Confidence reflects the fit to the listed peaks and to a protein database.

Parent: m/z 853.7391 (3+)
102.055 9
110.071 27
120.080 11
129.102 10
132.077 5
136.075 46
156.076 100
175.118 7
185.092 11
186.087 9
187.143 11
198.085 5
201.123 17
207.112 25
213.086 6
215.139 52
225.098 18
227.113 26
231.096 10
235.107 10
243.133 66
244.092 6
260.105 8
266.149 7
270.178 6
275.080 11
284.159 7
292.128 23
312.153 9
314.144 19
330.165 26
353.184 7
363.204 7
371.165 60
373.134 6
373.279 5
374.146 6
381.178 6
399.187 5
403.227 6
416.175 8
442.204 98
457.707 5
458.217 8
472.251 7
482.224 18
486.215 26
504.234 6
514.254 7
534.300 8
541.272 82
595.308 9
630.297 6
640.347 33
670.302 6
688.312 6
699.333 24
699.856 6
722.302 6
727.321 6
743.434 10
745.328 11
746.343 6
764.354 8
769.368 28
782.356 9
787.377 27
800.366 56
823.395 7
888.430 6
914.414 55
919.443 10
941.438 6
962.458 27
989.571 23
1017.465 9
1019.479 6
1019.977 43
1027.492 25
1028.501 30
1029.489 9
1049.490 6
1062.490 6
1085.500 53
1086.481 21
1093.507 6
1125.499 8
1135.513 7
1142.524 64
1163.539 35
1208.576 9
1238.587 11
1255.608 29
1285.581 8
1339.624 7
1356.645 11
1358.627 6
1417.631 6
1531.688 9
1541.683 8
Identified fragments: y1 (156.076), y5 (442.204), y6 (541.272), b2 (243.133), y11 (1142.524), y4 (371.165), y8 (800.366), y9 (914.414), a2 (215.139), y20-NH3(2+) iso1 (1019.977), y7 (640.347), y10 iso1 (1028.501), y12 (1255.608), b8-H2O (769.368), imm H (110.071), b8 (787.377), b5-H2O (486.215), y2 (227.113), b3 (330.165), y10 (1027.492), y3 (314.144), int VT (201.123), int NC(cam) (275.080), y13 (1356.645), y12-NH3 (1238.587), int SP (185.092), int TE (231.096), imm E (102.055), y8-H2O (782.356), b3-H2O (312.153), y4(2+) (186.087), b10 (1017.465), b15 (1531.688), int TEGQ (416.175), b13-H2O (1285.581), y11-NH3 (1125.499), int C(cam)V (260.105), int PSV (284.159), y10(2+) (514.254), y13-NH3 (1339.624), int PSV-H2O (266.149), y21-H2O(2+) (1062.490), b7-H2O (670.302), b7 (688.312), b9 (888.430), y20-NH3(2+) (1019.479), int NC(cam)V (374.146), int TE-H2O (213.086), int VVA (270.178), b5 (504.234), y9(2+) (457.707), b4-H2O (399.187)
Plausible peptides:
#1 IESSSPSVTEGQTLDLNC(cam)VVAGSAH with an M+1 precursor, probability 0.90
Molecular formula: C105H172N30O42S
Calculated mass: 2557.1966 Da
Explained intensity: 67%
Observed mass: 2558.195 Da (M+1 peak)
Order not fixed by the main ion series: I1-E2, P6-S7, G11-Q12

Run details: Source species: Homo sapiens. Conditions of this sample: fraction: 04. Spectra were acquired by HCD fragmentation.